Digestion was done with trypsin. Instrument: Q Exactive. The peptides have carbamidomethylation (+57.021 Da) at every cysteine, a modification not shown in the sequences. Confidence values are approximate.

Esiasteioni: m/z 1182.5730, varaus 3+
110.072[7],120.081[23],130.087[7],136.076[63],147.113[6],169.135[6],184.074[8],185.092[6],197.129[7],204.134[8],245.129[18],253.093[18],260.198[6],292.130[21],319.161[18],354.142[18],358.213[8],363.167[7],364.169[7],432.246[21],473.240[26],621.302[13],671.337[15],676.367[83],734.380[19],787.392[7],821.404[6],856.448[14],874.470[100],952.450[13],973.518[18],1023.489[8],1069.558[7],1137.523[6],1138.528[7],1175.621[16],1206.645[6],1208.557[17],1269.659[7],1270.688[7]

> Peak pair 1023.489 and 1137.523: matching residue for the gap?
Gap: 114.034 | Match: asparagine (N) | Residue mass: 114.043

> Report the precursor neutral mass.
3544.697 Da, from (m/z − 1.00728) × 3.

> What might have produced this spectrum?
HDTPGLLSMANAGPNTNGSQFFITTVPTPFLDGK (good, 90%)

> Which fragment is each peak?
110.072 H immonium | 120.081 F immonium | 130.087 y1-NH3 | 147.113 y1 | 169.135 internal-VP-CO | 197.129 internal-VP | 204.134 y2 | 245.129 internal-PF | 253.093 b2 | 319.161 y3 | 354.142 b3 | 358.213 internal-PFL | 363.167 internal-SQF | 432.246 y4 | 473.240 internal-PFLD | 621.302 b6 | 671.337 internal-PTPFLD | 676.367 y6 | 734.380 b7 | 821.404 b8 | 856.448 y8-H2O | 874.470 y8 | 952.450 b9 | 973.518 y9 | 1023.489 b10 | 1137.523 b11 | 1138.528 b11 13C | 1175.621 y11 | 1208.557 b12 | 1270.688 y12-H2O

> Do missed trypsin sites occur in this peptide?
No, none.

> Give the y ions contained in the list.
y1, y2, y3, y4, y6, y8, y9 and y11.